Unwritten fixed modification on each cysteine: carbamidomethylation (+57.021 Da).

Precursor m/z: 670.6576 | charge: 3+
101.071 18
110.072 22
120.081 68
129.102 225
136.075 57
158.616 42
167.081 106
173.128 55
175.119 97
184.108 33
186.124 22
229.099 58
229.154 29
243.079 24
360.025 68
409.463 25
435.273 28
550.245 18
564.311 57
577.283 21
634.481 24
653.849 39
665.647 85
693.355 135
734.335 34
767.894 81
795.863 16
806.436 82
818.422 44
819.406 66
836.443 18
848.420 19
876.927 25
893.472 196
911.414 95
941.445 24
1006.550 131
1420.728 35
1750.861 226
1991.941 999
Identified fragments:
  175.119 y1+ +R
  435.273 y3+ +FI
  564.311 y4+ +E
  693.355 y5+ +E
  806.436 y6+ +L
  893.472 y7+ +S
  1006.550 y8+ +L
  653.849 y11++ +DGK
  1420.728 y12+ +N
  767.894 y13++ +N
  818.422 y14++ +T
  1750.861 y15+ +D
  941.445 y16++ +M
  243.079 b2-NH3+
  550.245 b10-H2O++
  101.071 a1+
  120.081 F immonium
Candidates:
1. QMDTNNDGKLSLEEFIR 99%
Chemical formula: C84H136N24O31S
Theoretical neutral mass: 2008.9524 Da
Error: -0.7 ppm
Explained intensity: 38%
Measured neutral mass: 2008.951 Da
Order not fixed by the main ion series: D7-K9, F15-I16

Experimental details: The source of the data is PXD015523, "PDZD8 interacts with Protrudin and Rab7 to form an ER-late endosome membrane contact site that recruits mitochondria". The sample comes from Homo sapiens. Sample conditions: strain: HCT116; material: cells; treatment: DSP crosslinking; extract: immunoprecipitation, on-bead tryptic digest. Enzyme: trypsin. Data acquired on Q Exactive Plus. These are deconvoluted peaks, so an ion of higher charge, the precursor included, can appear at its 1+ m/z.